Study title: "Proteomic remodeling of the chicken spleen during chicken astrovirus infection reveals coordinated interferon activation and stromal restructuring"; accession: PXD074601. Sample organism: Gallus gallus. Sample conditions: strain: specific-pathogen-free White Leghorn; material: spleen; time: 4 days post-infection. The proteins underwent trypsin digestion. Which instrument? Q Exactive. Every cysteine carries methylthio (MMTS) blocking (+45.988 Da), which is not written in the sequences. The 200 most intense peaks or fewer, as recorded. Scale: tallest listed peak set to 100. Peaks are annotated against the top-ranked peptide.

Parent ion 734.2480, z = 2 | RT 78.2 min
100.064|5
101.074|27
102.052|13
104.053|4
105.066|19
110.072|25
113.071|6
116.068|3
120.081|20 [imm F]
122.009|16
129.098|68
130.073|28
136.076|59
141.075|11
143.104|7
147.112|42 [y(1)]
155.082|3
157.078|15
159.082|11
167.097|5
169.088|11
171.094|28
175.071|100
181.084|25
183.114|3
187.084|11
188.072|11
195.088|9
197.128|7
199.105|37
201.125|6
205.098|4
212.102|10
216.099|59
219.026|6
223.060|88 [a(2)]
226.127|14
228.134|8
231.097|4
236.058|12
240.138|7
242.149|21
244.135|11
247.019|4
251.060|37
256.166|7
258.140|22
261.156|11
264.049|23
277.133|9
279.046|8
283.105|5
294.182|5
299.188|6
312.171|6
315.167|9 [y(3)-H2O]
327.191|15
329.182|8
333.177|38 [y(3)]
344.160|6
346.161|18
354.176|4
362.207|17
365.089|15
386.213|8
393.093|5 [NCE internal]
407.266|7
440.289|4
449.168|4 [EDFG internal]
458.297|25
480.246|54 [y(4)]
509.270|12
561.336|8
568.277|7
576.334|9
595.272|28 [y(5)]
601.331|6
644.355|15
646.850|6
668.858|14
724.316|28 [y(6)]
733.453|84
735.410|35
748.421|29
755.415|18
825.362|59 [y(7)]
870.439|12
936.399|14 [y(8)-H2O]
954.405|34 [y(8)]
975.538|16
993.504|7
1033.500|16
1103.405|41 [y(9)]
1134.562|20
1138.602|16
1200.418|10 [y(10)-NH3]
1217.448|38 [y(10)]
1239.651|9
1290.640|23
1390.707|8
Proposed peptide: TCNCETEDFGEK
Match confidence: 99%
Mods: only the fixed ones; Chemical formula: C56H86N14O24S4; Bonds covered: 9 of 11